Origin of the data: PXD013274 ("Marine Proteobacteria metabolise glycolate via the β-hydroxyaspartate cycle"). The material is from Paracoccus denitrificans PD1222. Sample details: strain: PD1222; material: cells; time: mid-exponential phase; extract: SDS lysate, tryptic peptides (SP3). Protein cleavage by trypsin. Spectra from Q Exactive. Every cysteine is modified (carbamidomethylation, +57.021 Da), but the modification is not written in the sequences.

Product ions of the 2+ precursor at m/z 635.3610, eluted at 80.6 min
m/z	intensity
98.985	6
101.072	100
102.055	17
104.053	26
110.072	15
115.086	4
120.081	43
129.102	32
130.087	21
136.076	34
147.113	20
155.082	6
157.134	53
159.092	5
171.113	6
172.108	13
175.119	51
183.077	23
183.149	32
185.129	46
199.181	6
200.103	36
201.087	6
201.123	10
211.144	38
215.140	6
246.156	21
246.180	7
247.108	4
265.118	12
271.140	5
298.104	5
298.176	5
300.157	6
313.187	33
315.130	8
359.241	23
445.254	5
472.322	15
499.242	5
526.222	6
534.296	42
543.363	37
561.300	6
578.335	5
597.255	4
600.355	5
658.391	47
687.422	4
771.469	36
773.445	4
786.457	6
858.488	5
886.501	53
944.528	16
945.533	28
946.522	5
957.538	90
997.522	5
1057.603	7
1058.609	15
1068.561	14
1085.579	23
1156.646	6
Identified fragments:
175.12 y1 +R
246.16 y2 +A
359.24 y3 +L
472.32 y4 +I
543.36 y5 +A
658.39 y6 +D
771.47 y7 +L
886.50 y8 +D
957.54 y9 +A
185.13 b2 +LA
313.19 b3 +Q
1068.56 y10-NH3
534.30 y10-H2O^2
157.13 a2
172.11 internal-AQ-CO
200.10 internal-AQ
271.14 internal-AQA
300.16 internal-ADL
315.13 internal-QAD
101.07 Q immonium
Leading candidate: LAQADLDAILAR
Estimated probability: 0.99
Chemical formula: C55H96N16O18; Monoisotopic mass: 1268.7089 Da; Share of listed intensity explained: 57%; Bonds covered: 10 of 11; Organism: Paracoccus denitrificans; Measured neutral mass: 1268.707 Da